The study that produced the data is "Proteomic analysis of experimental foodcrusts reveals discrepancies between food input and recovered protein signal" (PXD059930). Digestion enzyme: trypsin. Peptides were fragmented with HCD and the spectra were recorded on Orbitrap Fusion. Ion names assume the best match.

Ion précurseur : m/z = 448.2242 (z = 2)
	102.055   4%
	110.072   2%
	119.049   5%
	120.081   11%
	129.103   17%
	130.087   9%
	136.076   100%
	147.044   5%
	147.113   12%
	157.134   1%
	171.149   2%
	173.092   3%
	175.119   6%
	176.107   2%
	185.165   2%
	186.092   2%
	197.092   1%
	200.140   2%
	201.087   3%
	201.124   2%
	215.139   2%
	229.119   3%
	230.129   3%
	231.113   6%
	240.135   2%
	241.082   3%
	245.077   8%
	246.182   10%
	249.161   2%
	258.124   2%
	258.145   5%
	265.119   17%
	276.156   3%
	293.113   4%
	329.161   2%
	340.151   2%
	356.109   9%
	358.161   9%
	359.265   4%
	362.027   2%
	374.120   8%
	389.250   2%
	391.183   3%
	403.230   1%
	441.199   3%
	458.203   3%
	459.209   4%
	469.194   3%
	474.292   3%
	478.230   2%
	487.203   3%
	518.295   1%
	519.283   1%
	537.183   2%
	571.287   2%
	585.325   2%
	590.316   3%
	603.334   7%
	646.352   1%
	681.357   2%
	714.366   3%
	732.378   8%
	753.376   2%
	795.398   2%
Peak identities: 102.055: Imm-E, 129.103: y1-H2O, 130.087: y1-NH3, 136.076: Imm-Y, 147.113: y1, 201.124: internal DL-CO, 229.119: internal DL, 245.077: internal ED, 246.182: y2, 265.119: a2, 293.113: b2, 340.151: internal EDL-H2O, 356.109: internal EED-H2O, 358.161: internal EDL, 359.265: y3, 374.120: internal EED, 474.292: y4, 487.203: internal EEDL, 537.183: b4, 585.325: y5-H2O, 603.334: y5, 714.366: y6-H2O, 732.378: y6
Interpretation: YEEDLVK
ID confidence: firm
Lower-ranked matches: none in contention
Mods: none
Calculated mass: 894.4335 Da
Precursor mass error: +0.4 ppm
Matched intensity: 68%
Bonds covered: 6 of 6
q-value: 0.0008
Protein: Formate dehydrogenase, mitochondrial (BVRB_4g096300, A0A0J8BAX7)
Organism: Beta vulgaris
Neutral mass: 894.434 Da